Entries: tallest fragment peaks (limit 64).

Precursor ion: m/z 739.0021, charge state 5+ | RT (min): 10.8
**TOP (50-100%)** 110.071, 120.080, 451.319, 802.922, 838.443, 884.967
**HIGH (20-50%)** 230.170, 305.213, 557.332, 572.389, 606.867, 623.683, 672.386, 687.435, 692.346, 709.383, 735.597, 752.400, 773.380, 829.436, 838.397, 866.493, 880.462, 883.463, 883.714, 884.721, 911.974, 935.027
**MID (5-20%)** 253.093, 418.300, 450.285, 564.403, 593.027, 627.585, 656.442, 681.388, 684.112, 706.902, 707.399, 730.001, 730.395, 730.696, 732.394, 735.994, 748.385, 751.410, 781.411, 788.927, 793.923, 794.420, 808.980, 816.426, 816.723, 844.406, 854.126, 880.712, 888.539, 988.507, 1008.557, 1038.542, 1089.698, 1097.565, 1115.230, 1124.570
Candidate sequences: {"(tmtpro)-LVRPEVDVMC(cam)TAFHDNEETFLK(tmtpro)K(tmtpro)": "high"}
Chemical formula: C146[13C]21H267N35[15N]6O47S2; Theoretical neutral mass: 3689.9731 Da; Mass error: +0.3 ppm; Explained intensity: 58%; Cleavages seen: 14 of 22; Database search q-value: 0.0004; Protein match: Albumin (ALB, P02768); Neutral mass: 3689.974 Da
Assigned peaks: 451.319 is y_1 +K(tmtpro), 572.389 is y_4++ +FLK(tmtpro), 687.435 is y_6++ +ET, 808.980 is y_8++ +NE, 866.493 is y_9++ +D, 935.027 is y_10++ +H, 623.683 is y_10+++, 1008.557 is y_11++ +F, 418.300 is b_1 +(tmtpro)-L, 450.285 is b_5++, 557.332 is b_7++ +VD, 606.867 is b_8++ +V, 672.386 is b_9++ +M, 752.400 is b_10++ +C(cam), 802.922 is b_11++ +T, 838.443 is b_12++ +A, 911.974 is b_13++ +F, 692.346 is b_15+++ +HD, 773.380 is b_17+++ +NE, 656.442 is b_3-NH3, 793.923 is b_11-H2O++, 794.420 is b_11-NH3++, 829.436 is b_12-H2O++, 735.597 is precursor-NH3^5, 253.093 is internal HD, 110.071 is imm. H, 120.080 is imm. F, 305.213 is intact tag

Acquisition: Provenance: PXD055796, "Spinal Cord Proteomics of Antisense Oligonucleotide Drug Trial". The sample originates from Homo sapiens. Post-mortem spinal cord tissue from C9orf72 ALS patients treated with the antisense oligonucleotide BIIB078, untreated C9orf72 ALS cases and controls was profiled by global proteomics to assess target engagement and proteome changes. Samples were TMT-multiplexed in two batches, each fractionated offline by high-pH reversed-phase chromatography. Conditions of this sample: run type: fraction series; material: spinal cord tissue; extract: high-pH reversed-phase peptide fraction; fraction: 05. Proteolysis was carried out with trypsin. Measured on Orbitrap Astral (HCD).